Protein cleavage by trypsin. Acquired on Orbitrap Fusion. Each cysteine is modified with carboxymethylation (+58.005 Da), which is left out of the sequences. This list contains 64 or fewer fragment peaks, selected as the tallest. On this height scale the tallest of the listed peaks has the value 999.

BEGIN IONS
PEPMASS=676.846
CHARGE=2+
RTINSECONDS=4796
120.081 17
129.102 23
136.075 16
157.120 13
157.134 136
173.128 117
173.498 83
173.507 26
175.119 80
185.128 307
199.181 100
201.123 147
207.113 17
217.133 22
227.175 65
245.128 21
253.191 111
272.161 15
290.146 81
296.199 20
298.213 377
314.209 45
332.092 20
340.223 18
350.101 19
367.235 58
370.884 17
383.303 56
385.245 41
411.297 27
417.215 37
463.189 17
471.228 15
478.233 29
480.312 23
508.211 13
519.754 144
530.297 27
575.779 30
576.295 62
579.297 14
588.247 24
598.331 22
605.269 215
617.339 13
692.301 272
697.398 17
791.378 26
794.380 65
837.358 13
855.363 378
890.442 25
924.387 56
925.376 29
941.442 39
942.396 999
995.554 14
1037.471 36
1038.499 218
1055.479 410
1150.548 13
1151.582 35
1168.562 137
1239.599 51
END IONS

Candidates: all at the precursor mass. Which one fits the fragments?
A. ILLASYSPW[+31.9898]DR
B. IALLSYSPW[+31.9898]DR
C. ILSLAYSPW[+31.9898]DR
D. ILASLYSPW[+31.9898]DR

Final answer: B, IALLSYSPW[+31.9898]DR. Tally of matched b and y ions: 10 for A, 13 for B, 9 for C and 11 for D.

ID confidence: 90%
Ion assignments:
ion	m/z
Imm-Y	136.075
a2	157.134
internal LS-CO	173.128
y1	175.119
b2	185.128
internal LL-CO	199.181
internal LS	201.123
internal LL	227.175
y2	290.146
internal LLS-H2O	296.199
b3	298.213
internal LLS	314.209
a4	383.303
internal ALLS	385.245
b4	411.297
y7-NH3 2+	463.189
y3	508.211
y9-H2O 2+	575.779
y4-NH3	588.247
y4	605.269
y5	692.301
y6-H2O	837.358
y6	855.363
y7-H2O	924.387
y7-NH3	925.376
y7	942.396
y8-H2O	1037.471
y8	1055.479
y9-H2O	1150.548
y9	1168.562
y10	1239.599